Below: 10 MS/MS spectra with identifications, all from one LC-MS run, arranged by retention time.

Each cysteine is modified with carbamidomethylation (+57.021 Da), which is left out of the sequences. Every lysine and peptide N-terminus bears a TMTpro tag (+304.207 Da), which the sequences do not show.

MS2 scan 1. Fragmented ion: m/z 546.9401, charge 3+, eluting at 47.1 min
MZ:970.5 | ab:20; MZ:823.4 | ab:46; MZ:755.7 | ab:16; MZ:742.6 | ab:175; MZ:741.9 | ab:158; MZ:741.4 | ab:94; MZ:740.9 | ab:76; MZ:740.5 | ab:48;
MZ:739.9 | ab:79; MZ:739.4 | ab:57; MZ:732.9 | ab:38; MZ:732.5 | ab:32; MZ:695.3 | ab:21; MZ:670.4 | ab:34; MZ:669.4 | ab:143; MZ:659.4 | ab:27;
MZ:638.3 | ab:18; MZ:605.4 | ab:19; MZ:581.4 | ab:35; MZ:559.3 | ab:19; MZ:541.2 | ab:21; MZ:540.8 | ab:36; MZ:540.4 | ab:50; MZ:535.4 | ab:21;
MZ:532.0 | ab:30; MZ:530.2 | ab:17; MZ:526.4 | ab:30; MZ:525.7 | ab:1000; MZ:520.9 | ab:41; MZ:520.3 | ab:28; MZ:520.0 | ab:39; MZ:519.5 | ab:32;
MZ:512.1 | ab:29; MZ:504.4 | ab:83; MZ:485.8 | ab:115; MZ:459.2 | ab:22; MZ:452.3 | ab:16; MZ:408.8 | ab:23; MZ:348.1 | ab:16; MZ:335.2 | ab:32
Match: FEGGQM(ox)PLHM(ox)R
Confidence: fairly confident
Peak labels: 459.2 -> y3+, 669.4 -> y5+, 335.2 -> y5++, 408.8 -> y6++, 452.3 -> b1+, 581.4 -> b2+, 695.3 -> b4+, 823.4 -> b5+, 970.5 -> b6+, 485.8 -> b6++, 659.4 -> b9++, 732.9 -> b10++, 525.7 -> b7-H2O++, 670.4 -> y5+ M+1

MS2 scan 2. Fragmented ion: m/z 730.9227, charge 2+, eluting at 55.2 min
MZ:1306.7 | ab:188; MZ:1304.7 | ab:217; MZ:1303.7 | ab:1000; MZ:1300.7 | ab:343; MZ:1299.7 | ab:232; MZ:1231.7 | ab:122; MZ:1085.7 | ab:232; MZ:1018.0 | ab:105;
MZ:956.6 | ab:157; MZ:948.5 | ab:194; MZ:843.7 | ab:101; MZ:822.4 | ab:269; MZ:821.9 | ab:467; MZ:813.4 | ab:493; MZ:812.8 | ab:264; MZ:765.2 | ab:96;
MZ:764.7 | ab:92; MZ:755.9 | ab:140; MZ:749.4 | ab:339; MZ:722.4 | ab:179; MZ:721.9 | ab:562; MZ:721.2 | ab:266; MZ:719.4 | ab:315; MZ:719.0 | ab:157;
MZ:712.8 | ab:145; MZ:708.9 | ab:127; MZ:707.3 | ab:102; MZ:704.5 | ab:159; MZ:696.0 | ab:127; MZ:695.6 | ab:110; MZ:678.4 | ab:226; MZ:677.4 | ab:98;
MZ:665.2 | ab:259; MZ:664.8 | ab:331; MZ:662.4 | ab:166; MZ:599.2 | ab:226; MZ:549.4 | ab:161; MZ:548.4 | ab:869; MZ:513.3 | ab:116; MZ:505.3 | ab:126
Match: AELTTQPAGIR
Confidence: confident
Peak labels: 513.3 -> y5+, 843.7 -> y8+, 956.6 -> y9+, 1085.7 -> y10+, 505.3 -> b2+, 719.4 -> b4+, 948.5 -> b6+, 721.9 -> p-H2O++

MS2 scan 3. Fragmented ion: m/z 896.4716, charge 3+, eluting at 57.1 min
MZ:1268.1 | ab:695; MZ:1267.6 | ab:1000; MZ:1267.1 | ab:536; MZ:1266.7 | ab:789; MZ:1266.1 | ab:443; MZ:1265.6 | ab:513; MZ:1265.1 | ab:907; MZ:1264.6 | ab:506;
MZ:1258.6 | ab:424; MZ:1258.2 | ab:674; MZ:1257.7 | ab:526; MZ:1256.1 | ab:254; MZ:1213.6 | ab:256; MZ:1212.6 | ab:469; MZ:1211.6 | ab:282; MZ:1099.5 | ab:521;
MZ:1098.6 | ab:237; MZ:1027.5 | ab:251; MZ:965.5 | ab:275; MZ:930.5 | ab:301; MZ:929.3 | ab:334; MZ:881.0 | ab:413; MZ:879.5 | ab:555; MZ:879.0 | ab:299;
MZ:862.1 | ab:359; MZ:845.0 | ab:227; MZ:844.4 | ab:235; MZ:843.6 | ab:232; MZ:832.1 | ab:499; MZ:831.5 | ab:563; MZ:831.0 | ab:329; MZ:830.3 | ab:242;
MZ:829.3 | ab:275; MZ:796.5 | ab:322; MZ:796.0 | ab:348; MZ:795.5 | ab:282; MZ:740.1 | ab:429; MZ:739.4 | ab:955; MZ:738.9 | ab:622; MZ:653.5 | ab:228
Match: KVETHTGDIAVVSYCEDR
Confidence: fairly confident
Peak labels: 829.3 -> y6+, 1027.5 -> y8+, 1098.6 -> y9+, 1211.6 -> y10+, 862.1 -> y15++, 965.5 -> b3+, 738.9 -> b8++, 795.5 -> b9++, 831.5 -> b10++, 881.0 -> b11++

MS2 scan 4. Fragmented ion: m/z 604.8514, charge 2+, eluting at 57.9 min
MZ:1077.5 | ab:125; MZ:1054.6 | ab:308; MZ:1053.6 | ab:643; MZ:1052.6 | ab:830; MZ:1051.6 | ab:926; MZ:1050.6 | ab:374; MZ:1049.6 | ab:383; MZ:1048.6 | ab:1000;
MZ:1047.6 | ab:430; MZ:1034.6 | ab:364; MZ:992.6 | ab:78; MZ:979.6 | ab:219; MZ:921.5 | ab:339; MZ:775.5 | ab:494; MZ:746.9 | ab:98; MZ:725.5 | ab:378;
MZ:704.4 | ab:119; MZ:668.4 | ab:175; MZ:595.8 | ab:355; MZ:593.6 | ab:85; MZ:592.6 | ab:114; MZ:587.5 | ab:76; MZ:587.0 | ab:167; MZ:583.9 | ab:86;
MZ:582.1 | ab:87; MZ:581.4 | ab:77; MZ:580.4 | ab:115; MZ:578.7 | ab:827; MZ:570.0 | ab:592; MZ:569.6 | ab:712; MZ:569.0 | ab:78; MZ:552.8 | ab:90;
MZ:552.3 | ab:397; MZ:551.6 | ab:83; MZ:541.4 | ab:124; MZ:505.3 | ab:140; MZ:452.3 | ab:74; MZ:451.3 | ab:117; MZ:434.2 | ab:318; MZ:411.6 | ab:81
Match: EAYGPVLR
Confidence: confident
Peak labels: 541.4 -> y5+, 704.4 -> y6+, 775.5 -> y7+, 434.2 -> b1+, 505.3 -> b2+, 668.4 -> b3+, 725.5 -> b4+, 921.5 -> b6+, 1034.6 -> b7+, 595.8 -> p-H2O++

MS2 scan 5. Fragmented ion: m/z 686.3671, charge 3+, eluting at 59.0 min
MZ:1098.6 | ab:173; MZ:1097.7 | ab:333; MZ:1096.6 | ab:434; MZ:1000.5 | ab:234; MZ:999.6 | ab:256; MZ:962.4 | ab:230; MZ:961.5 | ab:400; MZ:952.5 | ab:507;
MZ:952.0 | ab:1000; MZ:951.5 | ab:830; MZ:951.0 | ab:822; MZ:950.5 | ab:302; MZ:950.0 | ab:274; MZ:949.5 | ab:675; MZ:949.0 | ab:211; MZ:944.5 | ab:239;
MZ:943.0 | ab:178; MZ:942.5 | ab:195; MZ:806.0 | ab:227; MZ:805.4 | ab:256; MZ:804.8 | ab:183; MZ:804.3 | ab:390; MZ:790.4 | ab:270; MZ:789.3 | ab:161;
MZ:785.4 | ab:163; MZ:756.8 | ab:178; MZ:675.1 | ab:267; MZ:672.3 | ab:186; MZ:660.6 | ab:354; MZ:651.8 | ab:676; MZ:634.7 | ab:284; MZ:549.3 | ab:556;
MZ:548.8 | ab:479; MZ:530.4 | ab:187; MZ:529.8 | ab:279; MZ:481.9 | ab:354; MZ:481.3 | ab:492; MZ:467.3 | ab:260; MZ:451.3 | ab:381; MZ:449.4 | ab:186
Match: RDEQQPPLTAAGWAGR
Confidence: fairly confident
Peak labels: 789.3 -> y8+, 999.6 -> y10+, 1096.6 -> y11+, 548.8 -> y11++, 961.5 -> b5+, 481.3 -> b5++, 529.8 -> b6++, 634.7 -> b8++, 756.8 -> b11++, 785.4 -> b12++, 944.5 -> b5-NH3+, 962.4 -> b5+ M+1, 1097.7 -> y11+ M+1

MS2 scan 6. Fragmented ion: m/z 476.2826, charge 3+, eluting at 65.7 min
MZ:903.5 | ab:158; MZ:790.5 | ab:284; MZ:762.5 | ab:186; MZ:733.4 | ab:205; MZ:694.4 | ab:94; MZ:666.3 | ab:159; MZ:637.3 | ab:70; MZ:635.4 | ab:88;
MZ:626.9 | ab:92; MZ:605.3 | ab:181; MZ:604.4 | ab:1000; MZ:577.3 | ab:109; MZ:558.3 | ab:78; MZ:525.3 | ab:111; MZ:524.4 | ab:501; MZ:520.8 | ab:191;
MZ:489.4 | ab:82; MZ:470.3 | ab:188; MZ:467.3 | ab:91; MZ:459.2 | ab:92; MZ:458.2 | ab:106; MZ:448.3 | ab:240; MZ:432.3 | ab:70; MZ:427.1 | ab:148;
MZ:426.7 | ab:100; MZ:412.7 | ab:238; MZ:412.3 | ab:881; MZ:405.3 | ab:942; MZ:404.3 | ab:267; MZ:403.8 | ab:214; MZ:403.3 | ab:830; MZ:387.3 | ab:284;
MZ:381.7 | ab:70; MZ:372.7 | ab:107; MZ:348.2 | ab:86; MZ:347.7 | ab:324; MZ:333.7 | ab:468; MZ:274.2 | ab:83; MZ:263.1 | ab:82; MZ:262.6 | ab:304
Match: LADEHGILVR
Confidence: confident
Peak labels: 274.2 -> y2+, 387.3 -> y3+, 694.4 -> y6+, 347.7 -> y6++, 412.3 -> y7++, 489.4 -> b2+, 604.4 -> b3+, 733.4 -> b4+, 520.8 -> b7++, 577.3 -> b8++, 626.9 -> b9++, 426.7 -> b5-H2O++, 605.3 -> b3+ M+1

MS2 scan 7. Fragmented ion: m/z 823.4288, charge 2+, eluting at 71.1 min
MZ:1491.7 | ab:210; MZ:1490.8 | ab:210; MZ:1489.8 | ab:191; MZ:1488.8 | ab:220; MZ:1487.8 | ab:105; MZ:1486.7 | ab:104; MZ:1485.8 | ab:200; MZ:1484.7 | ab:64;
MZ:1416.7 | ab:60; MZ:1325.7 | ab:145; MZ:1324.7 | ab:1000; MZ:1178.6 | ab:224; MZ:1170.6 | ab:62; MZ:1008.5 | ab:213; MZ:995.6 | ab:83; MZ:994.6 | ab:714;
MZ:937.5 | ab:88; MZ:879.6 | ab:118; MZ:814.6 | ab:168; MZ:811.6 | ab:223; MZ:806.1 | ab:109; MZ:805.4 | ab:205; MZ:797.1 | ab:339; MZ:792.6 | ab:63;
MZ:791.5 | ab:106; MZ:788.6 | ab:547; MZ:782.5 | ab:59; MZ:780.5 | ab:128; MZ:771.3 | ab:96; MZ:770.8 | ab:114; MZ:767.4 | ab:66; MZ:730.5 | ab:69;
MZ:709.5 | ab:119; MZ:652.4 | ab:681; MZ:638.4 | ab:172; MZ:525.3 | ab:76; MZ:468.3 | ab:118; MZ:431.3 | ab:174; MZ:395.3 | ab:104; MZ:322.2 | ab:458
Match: YGIAAVDGSADFR
Confidence: confident
Peak labels: 322.2 -> y2+, 652.4 -> y6+, 767.4 -> y7+, 937.5 -> y9+, 1008.5 -> y10+, 1178.6 -> y12+, 468.3 -> b1+, 525.3 -> b2+, 638.4 -> b3+, 709.5 -> b4+, 780.5 -> b5+, 879.6 -> b6+, 994.6 -> b7+, 1324.7 -> b11+, 814.6 -> p-H2O++, 995.6 -> b7+ M+1, 1325.7 -> b11+ M+1

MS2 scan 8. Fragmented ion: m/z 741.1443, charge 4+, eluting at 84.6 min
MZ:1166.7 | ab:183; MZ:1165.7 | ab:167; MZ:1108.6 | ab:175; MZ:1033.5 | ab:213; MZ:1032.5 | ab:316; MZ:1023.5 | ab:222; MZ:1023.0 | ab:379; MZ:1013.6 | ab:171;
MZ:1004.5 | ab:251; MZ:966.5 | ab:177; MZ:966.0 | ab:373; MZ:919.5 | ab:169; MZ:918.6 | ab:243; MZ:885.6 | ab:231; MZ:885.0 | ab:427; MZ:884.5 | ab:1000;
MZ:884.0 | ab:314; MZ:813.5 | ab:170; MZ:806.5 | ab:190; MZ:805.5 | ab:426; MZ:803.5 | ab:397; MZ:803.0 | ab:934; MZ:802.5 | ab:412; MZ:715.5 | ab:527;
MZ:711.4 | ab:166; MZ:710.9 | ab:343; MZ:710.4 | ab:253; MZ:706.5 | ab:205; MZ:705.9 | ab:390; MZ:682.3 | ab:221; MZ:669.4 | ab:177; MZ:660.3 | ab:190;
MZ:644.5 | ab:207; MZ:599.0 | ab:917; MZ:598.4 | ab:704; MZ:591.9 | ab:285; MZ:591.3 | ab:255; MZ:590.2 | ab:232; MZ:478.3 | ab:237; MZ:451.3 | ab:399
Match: AWADGLNYYLATHPEVRPSVIER
Confidence: fairly confident
Peak labels: 478.3 -> y8++, 591.3 -> y10++, 660.3 -> y11++, 710.4 -> y12++, 802.5 -> y14++, 884.0 -> y15++, 1023.0 -> y17++, 805.5 -> b5+, 918.6 -> b6+, 1032.5 -> b7+, 1013.6 -> y17-H2O++, 813.5 -> b12-H2O++, 682.3 -> y17+++ or y6-H2O+, 806.5 -> b5+ M+1, 919.5 -> b6+ M+1, 1033.5 -> b7+ M+1

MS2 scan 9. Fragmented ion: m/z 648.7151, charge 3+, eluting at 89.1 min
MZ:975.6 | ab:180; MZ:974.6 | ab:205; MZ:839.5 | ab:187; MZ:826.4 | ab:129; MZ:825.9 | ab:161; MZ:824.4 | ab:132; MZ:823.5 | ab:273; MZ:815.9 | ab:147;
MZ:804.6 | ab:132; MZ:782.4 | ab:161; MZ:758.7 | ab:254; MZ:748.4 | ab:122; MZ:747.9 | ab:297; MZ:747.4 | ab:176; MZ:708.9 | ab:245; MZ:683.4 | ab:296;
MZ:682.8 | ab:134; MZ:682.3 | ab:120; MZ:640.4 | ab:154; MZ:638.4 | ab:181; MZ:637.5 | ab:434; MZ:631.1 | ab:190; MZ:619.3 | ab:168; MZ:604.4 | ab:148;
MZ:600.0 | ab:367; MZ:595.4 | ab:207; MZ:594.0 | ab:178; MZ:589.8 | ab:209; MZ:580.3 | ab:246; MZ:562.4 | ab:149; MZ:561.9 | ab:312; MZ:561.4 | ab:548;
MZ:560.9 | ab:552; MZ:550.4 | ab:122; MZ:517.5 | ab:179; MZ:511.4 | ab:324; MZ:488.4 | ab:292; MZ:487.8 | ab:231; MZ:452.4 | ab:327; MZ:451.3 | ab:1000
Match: LVTSVGLFGEGEK
Confidence: confident
Peak labels: 451.3 -> y1+, 580.3 -> y2+, 637.5 -> y3+, 823.5 -> y5+, 517.5 -> b2+, 804.6 -> b5+, 974.6 -> b7+, 487.8 -> b7++, 561.4 -> b8++, 589.8 -> b9++, 682.8 -> b11++, 747.4 -> b12++, 452.4 -> y1+ M+1, 638.4 -> y3+ M+1, 824.4 -> y5+ M+1

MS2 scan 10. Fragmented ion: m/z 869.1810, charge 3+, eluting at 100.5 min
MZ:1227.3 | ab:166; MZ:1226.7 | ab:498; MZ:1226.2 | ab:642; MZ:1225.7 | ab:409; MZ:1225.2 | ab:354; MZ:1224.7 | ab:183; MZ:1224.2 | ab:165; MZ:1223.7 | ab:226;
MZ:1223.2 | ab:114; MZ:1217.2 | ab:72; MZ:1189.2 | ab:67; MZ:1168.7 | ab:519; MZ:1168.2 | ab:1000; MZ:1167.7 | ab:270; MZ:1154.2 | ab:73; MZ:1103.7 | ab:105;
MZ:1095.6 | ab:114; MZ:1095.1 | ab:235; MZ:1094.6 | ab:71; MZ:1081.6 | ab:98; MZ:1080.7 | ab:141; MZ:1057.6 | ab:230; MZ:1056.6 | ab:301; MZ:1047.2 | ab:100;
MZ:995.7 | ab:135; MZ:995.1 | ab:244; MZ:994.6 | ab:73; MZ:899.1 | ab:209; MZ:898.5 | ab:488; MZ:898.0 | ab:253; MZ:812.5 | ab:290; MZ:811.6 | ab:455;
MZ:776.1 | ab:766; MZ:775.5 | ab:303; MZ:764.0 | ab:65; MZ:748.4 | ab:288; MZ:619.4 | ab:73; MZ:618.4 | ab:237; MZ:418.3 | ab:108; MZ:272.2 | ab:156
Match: LAEPLLDVTIRPGDALLLEPR
Confidence: fairly confident
Peak labels: 272.2 -> y2+, 811.6 -> y7+, 1080.7 -> y10+, 775.5 -> y14++, 994.6 -> y18++, 1095.1 -> y20++, 418.3 -> b1+, 618.4 -> b3+, 1056.6 -> b7+, 898.5 -> b14++, 1167.7 -> b19++, 619.4 -> b3+ M+1, 812.5 -> y7+ M+1, 1057.6 -> b7+ M+1, 1081.6 -> y10+ M+1

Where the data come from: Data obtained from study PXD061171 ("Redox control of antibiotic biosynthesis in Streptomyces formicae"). The biological source of the sample is Streptomyces formicae. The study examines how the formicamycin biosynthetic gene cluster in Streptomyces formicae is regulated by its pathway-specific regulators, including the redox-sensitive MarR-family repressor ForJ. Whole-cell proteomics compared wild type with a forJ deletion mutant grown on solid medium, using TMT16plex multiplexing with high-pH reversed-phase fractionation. Recorded for this sample: material: whole-cell biomass; medium: SFM agar; time: 5 days growth. Digestion enzyme: trypsin. Fragmentation: CID; instrument: Orbitrap Eclipse. MS2 resolution: low (0.5 m/z tolerance).